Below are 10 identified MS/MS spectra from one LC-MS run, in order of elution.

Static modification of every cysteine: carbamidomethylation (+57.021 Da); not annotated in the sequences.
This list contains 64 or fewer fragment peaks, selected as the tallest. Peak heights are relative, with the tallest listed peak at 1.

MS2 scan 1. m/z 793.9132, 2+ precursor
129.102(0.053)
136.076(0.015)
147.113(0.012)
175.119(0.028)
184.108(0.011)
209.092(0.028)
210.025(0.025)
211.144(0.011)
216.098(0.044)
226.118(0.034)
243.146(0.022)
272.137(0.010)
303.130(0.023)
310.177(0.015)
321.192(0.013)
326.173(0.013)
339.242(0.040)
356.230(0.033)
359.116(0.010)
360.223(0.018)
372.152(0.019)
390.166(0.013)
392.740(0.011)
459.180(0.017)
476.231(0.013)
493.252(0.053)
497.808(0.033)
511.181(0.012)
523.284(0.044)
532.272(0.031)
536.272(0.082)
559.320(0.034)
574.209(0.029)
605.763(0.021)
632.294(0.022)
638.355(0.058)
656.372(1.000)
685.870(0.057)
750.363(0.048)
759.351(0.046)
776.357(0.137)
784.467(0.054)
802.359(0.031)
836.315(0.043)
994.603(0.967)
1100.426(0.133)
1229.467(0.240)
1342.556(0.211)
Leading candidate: SQSSSDPLKPPSSLR with an M+1 precursor
Estimated confidence: 0.99
Lower-ranked matches: n/a
Chemical formula: C66H112N20O25; Share of listed intensity explained: 63%; Protein match: Uncharacterized protein (PPAR00522_LOCUS4464, A0A7S0UTQ1)
Fragment annotation: 175.119 = y1 | 211.144 = int. PL | 216.098 = b2 | 303.130 = b3 | 326.173 = int. DPL | 339.242 = int. PLK | 372.152 = b4-H2O | 390.166 = b4 | 392.740 = y7^2 | 459.180 = b5-H2O | 497.808 = y9^2 | 559.320 = y5 | 574.209 = b6-H2O | 638.355 = y6-H2O | 656.372 = y6 | 685.870 = y13^2 | 784.467 = y7 | 802.359 = b8 | 994.603 = y9

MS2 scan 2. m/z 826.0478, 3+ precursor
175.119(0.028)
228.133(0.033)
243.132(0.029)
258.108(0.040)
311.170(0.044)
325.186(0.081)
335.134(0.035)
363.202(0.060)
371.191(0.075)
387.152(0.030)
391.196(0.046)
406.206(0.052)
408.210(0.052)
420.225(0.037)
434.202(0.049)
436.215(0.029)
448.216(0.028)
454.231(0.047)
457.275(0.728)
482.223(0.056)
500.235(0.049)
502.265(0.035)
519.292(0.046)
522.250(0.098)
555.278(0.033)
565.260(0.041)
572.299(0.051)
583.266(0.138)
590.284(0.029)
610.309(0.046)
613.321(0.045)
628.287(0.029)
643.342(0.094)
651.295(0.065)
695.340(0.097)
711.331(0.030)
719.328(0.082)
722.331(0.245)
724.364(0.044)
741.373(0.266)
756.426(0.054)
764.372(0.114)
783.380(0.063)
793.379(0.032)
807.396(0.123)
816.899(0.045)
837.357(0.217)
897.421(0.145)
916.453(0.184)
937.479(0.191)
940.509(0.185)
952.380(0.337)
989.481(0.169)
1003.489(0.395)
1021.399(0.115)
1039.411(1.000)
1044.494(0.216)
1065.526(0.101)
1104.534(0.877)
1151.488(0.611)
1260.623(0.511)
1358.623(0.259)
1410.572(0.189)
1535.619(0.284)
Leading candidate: LEGALEQPVQEEISDDAENSSSK with an M+1 precursor
Estimated confidence: 0.90
Lower-ranked matches: LEGALEQPVQ(+0.98)EEISDDAENSSSK 0.05
Chemical formula: C101H163N27O45; Share of listed intensity explained: 33%; Protein match: Uncharacterized protein (PPAR00522_LOCUS16420, A0A7S0YQU5)
Fragment annotation (first sequence): 243.132 = b2 | 258.108 = int. EGA | 325.186 = int. QPV | 371.191 = b4 | 387.152 = int. QEE | 408.210 = y4 | 454.231 = int. EQPV | 500.235 = int. QEEI | 522.250 = y5 | 583.266 = int. PVQEE | 613.321 = b6 | 651.295 = y6 | 722.331 = y7 | 741.373 = b7 | 837.357 = y8 | 952.380 = y9 | 1021.399 = y10-H2O | 1039.411 = y10 | 1410.572 = y13

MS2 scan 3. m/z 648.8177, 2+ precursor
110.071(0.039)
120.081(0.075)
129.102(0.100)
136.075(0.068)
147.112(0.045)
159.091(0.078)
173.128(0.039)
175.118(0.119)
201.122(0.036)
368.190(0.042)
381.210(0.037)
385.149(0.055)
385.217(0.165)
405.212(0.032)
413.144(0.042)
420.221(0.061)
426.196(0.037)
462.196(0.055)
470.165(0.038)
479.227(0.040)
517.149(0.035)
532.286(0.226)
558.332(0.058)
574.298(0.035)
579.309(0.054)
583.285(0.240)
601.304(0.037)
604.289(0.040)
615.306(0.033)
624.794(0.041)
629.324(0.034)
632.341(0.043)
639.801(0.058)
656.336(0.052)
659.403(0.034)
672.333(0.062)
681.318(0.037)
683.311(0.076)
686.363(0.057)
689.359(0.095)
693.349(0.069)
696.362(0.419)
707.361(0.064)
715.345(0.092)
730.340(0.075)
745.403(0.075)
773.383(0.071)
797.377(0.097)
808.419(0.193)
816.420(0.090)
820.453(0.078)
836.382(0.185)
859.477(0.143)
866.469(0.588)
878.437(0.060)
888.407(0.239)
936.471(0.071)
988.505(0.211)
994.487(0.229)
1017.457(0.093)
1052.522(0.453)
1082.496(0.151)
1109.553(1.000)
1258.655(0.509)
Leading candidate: WGGEGLLYSASR with an M+1 precursor
Estimated confidence: 0.90
Lower-ranked matches: n/a
Chemical formula: C58H86N16O18; Share of listed intensity explained: 40%; Protein match: NLE domain-containing protein (PPAR00522_LOCUS13612, A0A7S0YIW1)
Fragment annotation: 136.075 = imm(Y) | 159.091 = imm(W) | 175.118 = y1 | 420.221 = y4 | 583.285 = y5 | 639.801 = prec-NH3^2 | 696.362 = y6 | 866.469 = y8 | 1052.522 = y10 | 1109.553 = y11

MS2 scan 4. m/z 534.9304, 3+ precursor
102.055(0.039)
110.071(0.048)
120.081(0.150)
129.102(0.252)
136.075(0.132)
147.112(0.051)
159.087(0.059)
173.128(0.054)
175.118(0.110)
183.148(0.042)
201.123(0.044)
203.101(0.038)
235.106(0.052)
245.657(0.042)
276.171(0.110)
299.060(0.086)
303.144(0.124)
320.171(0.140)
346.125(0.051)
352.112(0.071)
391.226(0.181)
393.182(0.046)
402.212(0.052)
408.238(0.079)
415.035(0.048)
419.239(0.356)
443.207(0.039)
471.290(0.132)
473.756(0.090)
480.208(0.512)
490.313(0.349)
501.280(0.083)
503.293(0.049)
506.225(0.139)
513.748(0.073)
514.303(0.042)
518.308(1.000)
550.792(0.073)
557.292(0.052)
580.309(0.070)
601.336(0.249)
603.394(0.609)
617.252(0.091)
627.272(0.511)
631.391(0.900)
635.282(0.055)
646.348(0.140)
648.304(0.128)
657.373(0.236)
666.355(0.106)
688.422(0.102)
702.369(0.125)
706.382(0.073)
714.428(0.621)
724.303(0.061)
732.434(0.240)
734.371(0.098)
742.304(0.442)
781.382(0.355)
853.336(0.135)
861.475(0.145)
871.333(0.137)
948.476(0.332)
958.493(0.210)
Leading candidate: YRVVLTEDFKDW(+31.99)
Estimated confidence: 0.90
Lower-ranked matches: n/a
Chemical formula: C74H107N17O23; Share of listed intensity explained: 64%; Protein match: Enoyl reductase (ER) domain-containing protein (PPAR00522_LOCUS15430, A0A7S0VAU5)
Fragment annotation: 102.055 = imm(E) | 120.081 = imm(F) | 136.075 = imm(Y) | 276.171 = int. FK | 303.144 = b2-NH3 | 320.171 = b2 | 346.125 = int. TED | 352.112 = y2 | 402.212 = b3-NH3 | 419.239 = b3 | 480.208 = y3 | 490.313 = a4 | 501.280 = b4-NH3 | 506.225 = int. DFKD | 518.308 = b4 | 603.394 = a5 | 627.272 = y4 | 631.391 = b5 | 714.428 = b6-H2O | 732.434 = b6 | 742.304 = y5 | 853.336 = y6-H2O | 861.475 = b7 | 871.333 = y6 | 958.493 = b8-H2O

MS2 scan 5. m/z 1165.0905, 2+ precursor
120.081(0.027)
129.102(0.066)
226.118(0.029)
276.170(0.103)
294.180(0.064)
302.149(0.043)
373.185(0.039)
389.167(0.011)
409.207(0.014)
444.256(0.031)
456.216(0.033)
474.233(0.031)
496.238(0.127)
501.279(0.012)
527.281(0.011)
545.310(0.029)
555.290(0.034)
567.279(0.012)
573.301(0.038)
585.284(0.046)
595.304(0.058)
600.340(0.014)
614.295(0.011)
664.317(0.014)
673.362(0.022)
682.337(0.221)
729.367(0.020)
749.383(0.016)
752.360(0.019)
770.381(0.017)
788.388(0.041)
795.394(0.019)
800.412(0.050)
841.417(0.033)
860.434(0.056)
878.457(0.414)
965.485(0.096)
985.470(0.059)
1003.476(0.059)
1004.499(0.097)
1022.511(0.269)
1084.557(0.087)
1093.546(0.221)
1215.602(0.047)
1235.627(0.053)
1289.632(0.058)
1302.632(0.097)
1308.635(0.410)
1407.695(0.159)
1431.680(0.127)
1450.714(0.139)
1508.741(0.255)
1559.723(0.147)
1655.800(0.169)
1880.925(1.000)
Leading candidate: ATFKPQFTVSQAGSPVSVSDFK with an M+1 precursor
Estimated confidence: 0.99
Lower-ranked matches: n/a
Chemical formula: C106H162N26O33; Share of listed intensity explained: 82%; Protein match: Alpha-glucan water dikinase-like N-terminal Ig-like domain-containing protein (PPAR00522_LOCUS14156, A0A7S0V7M8)
Fragment annotation: 120.081 = imm(F) | 129.102 = y1-H2O | 226.118 = int. PQ | 276.170 = y2-H2O | 294.180 = y2 | 302.149 = b3-H2O | 373.185 = int. PQF | 389.167 = int. SVSD | 409.207 = y3 | 474.233 = int. PQFT | 496.238 = y4 | 501.279 = int. FKPQ | 545.310 = b5 | 573.301 = int. PQFTV | 585.284 = int. PVSVSD | 595.304 = y5 | 664.317 = y6-H2O | 673.362 = b6 | 682.337 = y6 | 860.434 = y8-H2O | 878.457 = y8 | 965.485 = y9 | 1004.499 = y10-H2O | 1022.511 = y10 | 1093.546 = y11 | 1235.627 = b11 | 1289.632 = b12-NH3 | 1308.635 = y13 | 1407.695 = y14 | 1450.714 = b14 | 1508.741 = y15 | 1655.800 = y16 | 1880.925 = y18

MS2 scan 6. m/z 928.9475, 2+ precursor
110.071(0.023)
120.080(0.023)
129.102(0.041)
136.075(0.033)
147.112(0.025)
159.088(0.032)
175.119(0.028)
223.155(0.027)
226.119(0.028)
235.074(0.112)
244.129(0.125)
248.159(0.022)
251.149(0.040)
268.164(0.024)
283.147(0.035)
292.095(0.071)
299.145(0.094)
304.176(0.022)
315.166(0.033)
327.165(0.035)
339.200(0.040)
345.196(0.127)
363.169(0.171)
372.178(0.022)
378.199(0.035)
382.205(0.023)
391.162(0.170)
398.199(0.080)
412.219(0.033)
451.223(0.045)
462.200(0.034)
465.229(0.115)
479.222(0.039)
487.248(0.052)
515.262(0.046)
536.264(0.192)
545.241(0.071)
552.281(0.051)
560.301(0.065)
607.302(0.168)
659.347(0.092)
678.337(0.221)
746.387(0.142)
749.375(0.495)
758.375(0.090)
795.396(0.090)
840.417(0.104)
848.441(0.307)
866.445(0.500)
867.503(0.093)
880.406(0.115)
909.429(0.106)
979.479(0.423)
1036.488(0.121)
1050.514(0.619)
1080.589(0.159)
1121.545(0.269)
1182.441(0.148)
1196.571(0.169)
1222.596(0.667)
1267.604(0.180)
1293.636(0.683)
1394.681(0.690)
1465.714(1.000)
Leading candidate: M(+15.99)SGVATATAAMVAAAASSGSK with an M+1 precursor
Estimated confidence: 0.99
Lower-ranked matches: n/a
Chemical formula: C74H130N22O29S2; Share of listed intensity explained: 70%; Protein match: Nicotinate-nucleotide pyrophosphorylase [carboxylating] (PPAR00522_LOCUS2048, A0A7S0USH4)
Fragment annotation: 129.102 = y1-H2O | 147.112 = y1 | 226.119 = int. SGV-H2O | 235.074 = b2 | 244.129 = int. SGV | 292.095 = b3 | 315.166 = int. SGVA | 327.165 = b4-CH4SO | 363.169 = a4 | 378.199 = y4 | 391.162 = b4 | 398.199 = b5-CH4SO | 462.200 = b5 | 465.229 = y5 | 536.264 = y6 | 545.241 = b6-H2O | 552.281 = y13-H2O^2 | 607.302 = y7 | 678.337 = y8 | 749.375 = y9 | 848.441 = y10 | 979.479 = y11 | 1050.514 = y12 | 1121.545 = y13 | 1222.596 = y14 | 1293.636 = y15 | 1394.681 = y16 | 1465.714 = y17

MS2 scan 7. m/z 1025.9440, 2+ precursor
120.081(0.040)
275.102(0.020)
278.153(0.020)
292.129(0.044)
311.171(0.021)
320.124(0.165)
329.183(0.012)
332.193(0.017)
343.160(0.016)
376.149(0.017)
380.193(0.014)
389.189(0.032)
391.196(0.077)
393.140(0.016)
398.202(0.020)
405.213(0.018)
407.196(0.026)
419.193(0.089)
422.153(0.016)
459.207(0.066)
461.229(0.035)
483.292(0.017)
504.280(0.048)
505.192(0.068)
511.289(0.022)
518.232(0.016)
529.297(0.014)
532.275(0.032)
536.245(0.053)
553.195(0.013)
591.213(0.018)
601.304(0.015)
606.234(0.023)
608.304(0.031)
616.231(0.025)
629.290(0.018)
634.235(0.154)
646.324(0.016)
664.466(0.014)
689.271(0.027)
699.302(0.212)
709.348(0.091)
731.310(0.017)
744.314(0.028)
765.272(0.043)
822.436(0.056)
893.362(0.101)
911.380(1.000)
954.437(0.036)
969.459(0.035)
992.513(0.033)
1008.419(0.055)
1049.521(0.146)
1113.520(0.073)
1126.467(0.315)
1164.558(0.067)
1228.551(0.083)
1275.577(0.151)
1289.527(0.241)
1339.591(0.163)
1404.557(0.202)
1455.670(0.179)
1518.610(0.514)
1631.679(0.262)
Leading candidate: N(+0.98)GFVLNDYSQPDYEEMK with an M+1 precursor
Estimated confidence: 0.90
Lower-ranked matches: n/a
Chemical formula: C90H128N20O33S; Share of listed intensity explained: 71%; Protein match: Uncharacterized protein (PPAR00522_LOCUS15330, A0A7S0YPK2)
Fragment annotation: 120.081 = imm(F) | 278.153 = y2 | 292.129 = a3 | 320.124 = b3 | 343.160 = int. LND | 376.149 = int. PDY | 389.189 = y3-H2O | 391.196 = a4 | 393.140 = int. NDY | 407.196 = y3 | 419.193 = b4 | 422.153 = int. YEE | 504.280 = a5 | 505.192 = int. PDYE | 518.232 = y4-H2O | 532.275 = b5 | 536.245 = y4 | 553.195 = int. YEEM | 629.290 = b6-NH3 | 634.235 = int. PDYEE | 646.324 = b6 | 699.302 = y5 | 744.314 = b7-NH3 | 765.272 = int. PDYEEM | 893.362 = y7-H2O | 911.380 = y7 | 1126.467 = y9 | 1289.527 = y10 | 1404.557 = y11 | 1518.610 = y12 | 1631.679 = y13

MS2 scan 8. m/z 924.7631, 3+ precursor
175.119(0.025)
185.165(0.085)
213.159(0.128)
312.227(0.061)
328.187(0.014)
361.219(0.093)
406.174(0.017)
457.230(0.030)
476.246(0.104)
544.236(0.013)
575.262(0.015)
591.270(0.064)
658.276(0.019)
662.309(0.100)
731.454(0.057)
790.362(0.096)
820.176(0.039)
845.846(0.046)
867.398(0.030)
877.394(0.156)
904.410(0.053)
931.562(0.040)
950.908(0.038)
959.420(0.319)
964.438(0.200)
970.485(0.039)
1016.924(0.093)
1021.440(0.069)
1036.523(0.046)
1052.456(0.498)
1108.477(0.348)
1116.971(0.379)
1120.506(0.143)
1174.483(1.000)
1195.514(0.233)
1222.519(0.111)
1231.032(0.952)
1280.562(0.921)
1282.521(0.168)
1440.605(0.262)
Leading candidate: VIVLDEADNILDASSSGSSSQADDSVR with a sodium ion in place of a proton (+21.982 Da); the site is not settled
Estimated confidence: 0.90
Lower-ranked matches: n/a
Protein match: RNA helicase (PPAR00522_LOCUS22734, A0A7S0YU80)
Fragment annotation: 175.119 = y1 | 185.165 = a2 | 213.159 = b2 | 312.227 = b3 | 328.187 = int. VLD | 361.219 = y3 | 457.230 = int. VLDE | 476.246 = y4 | 591.270 = y5 | 662.309 = y6 | 790.362 = y7 | 845.846 = y17^2 | 877.394 = y8 | 950.908 = y19-NH3^2 | 959.420 = y19^2 | 964.438 = y9 | 1016.924 = y20^2 | 1052.456 = y21^2 | 1108.477 = y11 | 1116.971 = y22^2 | 1174.483 = y23^2 | 1195.514 = y12 | 1222.519 = y24-NH3^2 | 1231.032 = y24^2 | 1280.562 = y25^2 | 1440.605 = y15

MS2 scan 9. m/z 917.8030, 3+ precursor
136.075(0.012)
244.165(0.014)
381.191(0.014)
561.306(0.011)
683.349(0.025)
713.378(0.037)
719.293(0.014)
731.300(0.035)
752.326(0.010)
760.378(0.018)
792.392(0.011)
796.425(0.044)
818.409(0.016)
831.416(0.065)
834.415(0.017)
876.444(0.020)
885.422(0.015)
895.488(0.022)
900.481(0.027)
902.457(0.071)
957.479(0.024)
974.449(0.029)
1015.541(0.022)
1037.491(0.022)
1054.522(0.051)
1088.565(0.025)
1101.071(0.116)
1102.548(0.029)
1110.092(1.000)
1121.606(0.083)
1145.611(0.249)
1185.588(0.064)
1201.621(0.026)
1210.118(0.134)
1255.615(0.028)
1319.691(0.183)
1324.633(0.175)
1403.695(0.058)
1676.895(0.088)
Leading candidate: ETTEAPTTSRPFIPTPEVLFYPTR with an M+1 precursor
Estimated confidence: 0.90
Lower-ranked matches: n/a
Chemical formula: C126H192N30O39; Share of listed intensity explained: 69%; Protein match: RCC1-like domain-containing protein (PPAR00522_LOCUS16651, A0A7S0VH72)
Fragment annotation: 136.075 = imm(Y) | 561.306 = y9^2 | 683.349 = y5 | 796.425 = y6 | 895.488 = y7 | 1101.071 = y19-H2O^2 | 1110.092 = y19^2 | 1121.606 = y9 | 1145.611 = y20^2 | 1201.621 = y21-NH3^2 | 1210.118 = y21^2 | 1319.691 = y11 | 1676.895 = y14

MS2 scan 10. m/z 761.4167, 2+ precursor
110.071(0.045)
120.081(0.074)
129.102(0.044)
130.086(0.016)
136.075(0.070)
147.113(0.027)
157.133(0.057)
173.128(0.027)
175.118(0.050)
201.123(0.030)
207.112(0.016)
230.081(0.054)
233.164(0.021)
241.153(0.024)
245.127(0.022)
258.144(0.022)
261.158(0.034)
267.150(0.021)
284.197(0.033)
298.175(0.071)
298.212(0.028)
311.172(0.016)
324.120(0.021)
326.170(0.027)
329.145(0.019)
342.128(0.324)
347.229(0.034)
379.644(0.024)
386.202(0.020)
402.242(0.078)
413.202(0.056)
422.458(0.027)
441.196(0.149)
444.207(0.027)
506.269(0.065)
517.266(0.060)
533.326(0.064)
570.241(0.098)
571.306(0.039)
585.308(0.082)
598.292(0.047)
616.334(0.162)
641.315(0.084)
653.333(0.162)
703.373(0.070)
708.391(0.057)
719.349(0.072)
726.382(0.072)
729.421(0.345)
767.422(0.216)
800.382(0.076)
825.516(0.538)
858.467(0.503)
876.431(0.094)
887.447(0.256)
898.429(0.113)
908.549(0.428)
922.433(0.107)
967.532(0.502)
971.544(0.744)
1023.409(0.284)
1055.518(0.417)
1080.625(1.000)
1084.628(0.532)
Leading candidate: DPEVLSLFSSVVTK with an M+1 precursor
Estimated confidence: 0.99
Lower-ranked matches: n/a
Chemical formula: C69H113N15O23; Share of listed intensity explained: 30%; Protein match: Exportin-1 C-terminal domain-containing protein (PPAR00522_LOCUS10699, A0A7S0UXQ6)
Fragment annotation: 120.081 = imm(F) | 129.102 = y1-H2O | 130.086 = y1-NH3 | 147.113 = y1 | 324.120 = b3-H2O | 326.170 = int. PEV | 342.128 = b3 | 347.229 = y3 | 413.202 = a4 | 441.196 = b4 | 533.326 = y5 | 641.315 = b6 | 767.422 = y7 | 967.532 = y9 | 1080.625 = y10

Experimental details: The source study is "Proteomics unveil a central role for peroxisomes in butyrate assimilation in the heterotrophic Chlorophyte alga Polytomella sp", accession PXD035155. The sample was obtained from Polytomella sp. SAG 198.80. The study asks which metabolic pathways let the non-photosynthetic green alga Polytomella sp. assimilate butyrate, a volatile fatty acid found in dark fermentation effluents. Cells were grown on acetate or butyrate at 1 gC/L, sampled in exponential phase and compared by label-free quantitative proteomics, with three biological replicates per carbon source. Recorded for this sample: strain: SAG 198.80; material: cells; medium: HBP medium with butyrate (1 gC/L); time: exponential growth phase. Protein cleavage by trypsin. These spectra were measured on Q Exactive HF.